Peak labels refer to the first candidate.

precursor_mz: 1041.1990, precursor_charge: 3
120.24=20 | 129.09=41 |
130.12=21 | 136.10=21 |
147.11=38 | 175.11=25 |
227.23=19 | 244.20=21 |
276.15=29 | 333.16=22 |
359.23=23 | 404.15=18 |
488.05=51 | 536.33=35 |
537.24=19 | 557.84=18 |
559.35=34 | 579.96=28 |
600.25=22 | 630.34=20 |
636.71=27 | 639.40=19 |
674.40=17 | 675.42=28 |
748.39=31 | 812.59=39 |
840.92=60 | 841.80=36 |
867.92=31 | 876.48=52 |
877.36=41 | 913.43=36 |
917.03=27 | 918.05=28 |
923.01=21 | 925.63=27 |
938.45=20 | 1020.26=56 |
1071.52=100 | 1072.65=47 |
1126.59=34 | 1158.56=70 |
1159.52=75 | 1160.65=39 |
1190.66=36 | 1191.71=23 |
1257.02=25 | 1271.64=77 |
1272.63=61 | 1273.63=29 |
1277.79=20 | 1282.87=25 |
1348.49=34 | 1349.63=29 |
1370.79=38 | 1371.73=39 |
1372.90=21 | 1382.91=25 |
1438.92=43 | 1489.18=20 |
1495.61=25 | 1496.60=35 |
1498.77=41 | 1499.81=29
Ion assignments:
y9: 1071.52
y11: 1271.64
y22++: 1159.52
y10: 1158.56
y11 iso1: 1272.63
b17++: 840.92
b18++: 876.48
y9 iso1: 1072.65
b28++: 1438.92
y1-H2O: 129.09
y14: 1498.77
b16++: 812.59
y12 iso1: 1371.73
y12: 1370.79
y1: 147.11
b12: 1190.66
y9++: 536.33
y5: 559.35
b14: 1348.49
b15++: 748.39
y14 iso1: 1499.81
b14 iso1: 1349.63
y10++: 579.96
b19-H2O++: 917.03
b15: 1495.61
b12 iso1: 1191.71
y3: 359.23
y17++: 923.01
imm Y: 136.10
y28++: 1489.18
imm F: 120.24
b13++: 639.40
y6: 674.40
Peptide: SGEGM(+15.99)GIRLDSASAFQGAVISPHYDSLLVK
How sure: 0.90
Formula: C136H217N37O45S | Calculated monoisotopic mass: 3120.5550 Da | Explained intensity: 60% | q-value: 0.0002 | Order not shown by the fragments: S1-G2, E3-R8, L9-A12, P22-Y24, S26-L27

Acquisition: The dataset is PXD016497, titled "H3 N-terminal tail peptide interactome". The analysed material came from Xenopus laevis. Experimental condition: material: egg extract; extract: biotinylated H3.3 N-terminal tail peptide pull-down, streptavidin beads. enzyme=trypsin. Acquisition: HCD on Orbitrap Fusion. Fragment m/z values are accurate only to about 0.5.